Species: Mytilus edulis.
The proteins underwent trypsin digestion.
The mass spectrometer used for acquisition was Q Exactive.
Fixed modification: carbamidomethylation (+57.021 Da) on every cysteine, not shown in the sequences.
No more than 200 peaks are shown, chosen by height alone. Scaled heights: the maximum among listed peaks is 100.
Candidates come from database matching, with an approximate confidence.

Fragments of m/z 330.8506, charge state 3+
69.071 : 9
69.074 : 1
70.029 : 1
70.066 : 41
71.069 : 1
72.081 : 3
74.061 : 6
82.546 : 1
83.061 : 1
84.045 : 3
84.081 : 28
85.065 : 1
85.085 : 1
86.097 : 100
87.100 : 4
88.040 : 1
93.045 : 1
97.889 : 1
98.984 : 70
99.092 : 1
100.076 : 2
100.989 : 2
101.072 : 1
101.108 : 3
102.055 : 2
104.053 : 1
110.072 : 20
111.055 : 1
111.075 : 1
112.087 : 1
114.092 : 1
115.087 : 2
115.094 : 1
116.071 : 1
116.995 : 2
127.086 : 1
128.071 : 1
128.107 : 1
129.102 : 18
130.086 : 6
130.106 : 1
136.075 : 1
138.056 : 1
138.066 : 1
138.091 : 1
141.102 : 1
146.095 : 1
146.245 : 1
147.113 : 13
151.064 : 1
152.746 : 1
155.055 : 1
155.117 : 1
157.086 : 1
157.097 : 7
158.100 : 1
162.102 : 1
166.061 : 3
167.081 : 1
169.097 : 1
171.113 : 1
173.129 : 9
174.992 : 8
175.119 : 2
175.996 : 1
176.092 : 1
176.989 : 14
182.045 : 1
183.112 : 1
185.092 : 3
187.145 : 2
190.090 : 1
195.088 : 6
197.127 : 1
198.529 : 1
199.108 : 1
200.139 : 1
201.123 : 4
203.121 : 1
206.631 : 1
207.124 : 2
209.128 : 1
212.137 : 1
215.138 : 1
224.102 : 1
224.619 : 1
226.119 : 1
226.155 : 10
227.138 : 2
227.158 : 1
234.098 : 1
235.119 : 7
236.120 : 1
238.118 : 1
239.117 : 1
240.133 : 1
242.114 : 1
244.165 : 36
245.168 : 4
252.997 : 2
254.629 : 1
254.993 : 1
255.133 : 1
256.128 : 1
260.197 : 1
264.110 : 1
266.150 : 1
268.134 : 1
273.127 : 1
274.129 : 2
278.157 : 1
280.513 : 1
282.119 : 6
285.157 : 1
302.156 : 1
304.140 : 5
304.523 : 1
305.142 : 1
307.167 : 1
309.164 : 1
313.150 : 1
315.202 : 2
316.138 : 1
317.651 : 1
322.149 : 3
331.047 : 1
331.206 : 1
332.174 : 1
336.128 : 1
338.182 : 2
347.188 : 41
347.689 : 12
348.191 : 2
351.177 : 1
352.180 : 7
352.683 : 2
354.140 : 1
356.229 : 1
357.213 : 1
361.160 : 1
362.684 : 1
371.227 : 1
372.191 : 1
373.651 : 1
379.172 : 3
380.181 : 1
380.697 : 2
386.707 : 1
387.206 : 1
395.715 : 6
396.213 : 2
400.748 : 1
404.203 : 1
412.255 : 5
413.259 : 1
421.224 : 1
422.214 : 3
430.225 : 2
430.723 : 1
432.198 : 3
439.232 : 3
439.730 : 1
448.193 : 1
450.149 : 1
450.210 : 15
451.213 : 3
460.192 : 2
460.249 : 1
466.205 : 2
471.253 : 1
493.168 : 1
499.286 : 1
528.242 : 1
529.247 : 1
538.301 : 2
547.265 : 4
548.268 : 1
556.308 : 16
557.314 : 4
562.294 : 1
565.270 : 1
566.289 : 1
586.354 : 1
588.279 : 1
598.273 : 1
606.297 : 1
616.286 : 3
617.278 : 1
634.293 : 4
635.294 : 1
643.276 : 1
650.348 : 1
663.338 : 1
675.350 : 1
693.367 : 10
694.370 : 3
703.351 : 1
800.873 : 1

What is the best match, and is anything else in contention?
ISPHGSPAPK (confidence 99%)

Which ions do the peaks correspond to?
{"147.11": "y1", "74.06": "y1^2+", "244.17": "y2", "315.20": "y3", "412.26": "y4", "206.63": "y4^2+", "499.29": "y5", "556.31": "y6", "693.37": "y7", "347.19": "y7^2+", "395.72": "y8^2+", "439.23": "y9^2+", "201.12": "b2", "129.10": "y1-H2O", "130.09": "y1-NH3", "226.16": "y2-H2O", "227.14": "y2-NH3", "538.30": "y6-H2O", "338.18": "y7-H2O^2+", "386.71": "y8-H2O^2+", "430.23": "y9-H2O^2+", "183.11": "b2-H2O", "173.13": "a2", "141.10": "internal-PA-CO", "157.10": "internal-SP-CO", "167.08": "internal-SP-H2O", "169.10": "internal-PA", "185.09": "internal-SP", "195.09": "internal-HG", "207.12": "internal-PH-CO", "224.10": "internal-GSP-H2O", "235.12": "internal-PH", "238.12": "internal-SPA-H2O", "242.11": "internal-GSP", "256.13": "internal-SPA", "264.11": "internal-HGS-H2O", "266.15": "internal-PAP", "282.12": "internal-HGS", "304.14": "internal-SPH-H2O", "313.15": "internal-GSPA", "322.15": "internal-SPH", "379.17": "internal-SPHG", "547.27": "internal-PHGSPA", "70.07": "immonium P", "84.08": "immonium K-NH3", "86.10": "immonium L/I", "101.11": "immonium K", "110.07": "immonium H", "71.07": "immonium P iso1", "85.09": "immonium K-NH3 iso1", "87.10": "immonium L/I iso1", "111.08": "immonium H iso1", "130.11": "y1-H2O iso1", "158.10": "internal-SP-CO iso1", "227.16": "y2-H2O iso1", "236.12": "internal-PH iso1", "245.17": "y2 iso1", "305.14": "internal-SPH-H2O iso1", "347.69": "y7^2+ iso1", "348.19": "y7^2+ iso2", "387.21": "y8-H2O^2+ iso1", "396.21": "y8^2+ iso1", "413.26": "y4 iso1", "430.72": "y9-H2O^2+ iso1", "439.73": "y9^2+ iso1", "548.27": "internal-PHGSPA iso1", "557.31": "y6 iso1", "694.37": "y7 iso1"}

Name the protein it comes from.
PIEZO1_2 (MEDL_21209, A0A8S3RFI7), residues 974 to 983; number of other genes with the same peptide: 1.

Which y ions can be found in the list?
y1, y2, y3, y4, y5, y6, y7, y8 and y9.

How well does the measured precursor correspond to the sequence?
theoretical_mz=330.8504; error=+0.5 ppm.